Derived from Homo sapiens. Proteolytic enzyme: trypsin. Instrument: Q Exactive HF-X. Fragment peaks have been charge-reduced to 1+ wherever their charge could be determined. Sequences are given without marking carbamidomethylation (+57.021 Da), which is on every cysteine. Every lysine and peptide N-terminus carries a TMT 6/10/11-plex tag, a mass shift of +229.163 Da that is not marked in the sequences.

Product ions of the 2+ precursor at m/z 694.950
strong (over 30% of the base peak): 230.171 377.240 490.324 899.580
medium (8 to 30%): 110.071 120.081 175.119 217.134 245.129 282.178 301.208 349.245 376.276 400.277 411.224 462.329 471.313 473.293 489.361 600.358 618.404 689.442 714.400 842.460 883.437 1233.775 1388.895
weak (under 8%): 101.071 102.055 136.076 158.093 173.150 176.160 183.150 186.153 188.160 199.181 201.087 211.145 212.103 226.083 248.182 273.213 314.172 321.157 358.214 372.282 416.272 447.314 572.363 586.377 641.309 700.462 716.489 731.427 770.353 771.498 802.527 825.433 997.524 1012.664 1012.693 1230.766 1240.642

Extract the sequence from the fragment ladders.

The precursor, m/z 694.950 with charge state 2+, has neutral mass 1387.885 Da.

y series read C-terminus first; origin at water plus a proton (19.018):
y1 376.276: +357.258 = K(+229.16)
y2 489.361: +113.085 = L/I
y3 618.404: +129.043 = E
y4 689.442: +71.038 = A
y5 802.527: +113.085 = L/I
y6 899.580: +97.053 = P
y7 1012.664: +113.084 = L/I
End of the y ladder to MH+: 376.23 = F with the terminal +229.16

b ladder (N-terminus first), start = proton (1.007):
b1 377.240: +376.233 = F with the terminal +229.16
b2 490.324: +113.084 = L/I
b4 700.462: +210.138 = perhaps L/I + P (order unknown)
b5 771.498: +71.036 = A
End of the b ladder to MH+ - H2O: 599.38 = an unassigned stretch

The matched peptide reads FIPLAELK and has a calculated mass of 1387.884 Da. The masses do not tell L from I, so that choice is not read from the ladders.

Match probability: 99%
Matched peaks:
m/z 376.276: y_1
m/z 489.361: y_2
m/z 618.404: y_3
m/z 689.442: y_4
m/z 802.527: y_5
m/z 899.580: y_6
m/z 1012.664: y_7
m/z 377.240: b_1
m/z 490.324: b_2
m/z 700.462: b_4
m/z 771.498: b_5
m/z 349.245: a_1
m/z 462.329: a_2
m/z 1388.895: parent
m/z 183.150: internal IP-CO
m/z 201.087: internal AE
m/z 211.145: internal IP
m/z 314.172: internal LAE
m/z 411.224: internal PLAE
m/z 102.055: imm E
m/z 120.081: imm F
m/z 230.171: whole tag